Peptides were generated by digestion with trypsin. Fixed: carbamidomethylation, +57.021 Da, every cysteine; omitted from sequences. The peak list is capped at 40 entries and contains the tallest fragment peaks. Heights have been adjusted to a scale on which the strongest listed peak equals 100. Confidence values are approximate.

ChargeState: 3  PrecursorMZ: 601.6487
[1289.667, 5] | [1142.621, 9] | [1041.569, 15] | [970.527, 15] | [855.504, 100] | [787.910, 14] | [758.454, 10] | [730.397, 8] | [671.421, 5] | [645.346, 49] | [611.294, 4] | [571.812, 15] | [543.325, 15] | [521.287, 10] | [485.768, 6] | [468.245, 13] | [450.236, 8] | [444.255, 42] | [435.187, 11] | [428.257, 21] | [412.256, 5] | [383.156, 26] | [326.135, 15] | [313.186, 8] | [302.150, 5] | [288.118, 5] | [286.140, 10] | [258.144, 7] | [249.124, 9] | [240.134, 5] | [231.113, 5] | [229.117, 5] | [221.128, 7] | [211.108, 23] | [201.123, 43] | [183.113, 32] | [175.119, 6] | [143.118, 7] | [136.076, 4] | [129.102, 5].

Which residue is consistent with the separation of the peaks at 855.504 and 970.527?
Delta = 115.023; match: aspartate (D) (residue mass 115.027).

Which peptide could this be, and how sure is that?
EVDGIFTADPSKVPTAR
Probability: 0.99

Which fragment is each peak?
y1 (175.119) | y4 (444.255) | y5 (543.325) | y6 (671.421) | y7 (758.454) | y8 (855.504) | y8^2+ (428.257) | y9 (970.527) | y9^2+ (485.768) | y10 (1041.569) | y10^2+ (521.287) | y11 (1142.621) | y11^2+ (571.812) | y12 (1289.667) | y12^2+ (645.346) | y14^2+ (730.397) | y15^2+ (787.910) | b2 (229.117) | b2-18 (211.108) | b3-18 (326.135) | b4-18 (383.156) | a2 (201.123) | int FT-28 (221.128) | int FT-18 (231.113) | int FT (249.124) | int DGI (286.140) | int TAD (288.118) | int PSK (313.186) | int PSKV (412.256) | int FTAD (435.187)

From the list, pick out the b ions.
b2.

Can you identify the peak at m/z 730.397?
For m/z 730.397, the assignment is y14^2+: the last 14 residues (GIFTADPSKVPTAR), charge 2+.

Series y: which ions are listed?
y1, y4, y5, y6, y7, y8, y9, y10, y11, y12, y14 and y15.

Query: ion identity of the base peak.
Peak at m/z 855.504, assigned y8: the last 8 residues (PSKVPTAR), charge 1+.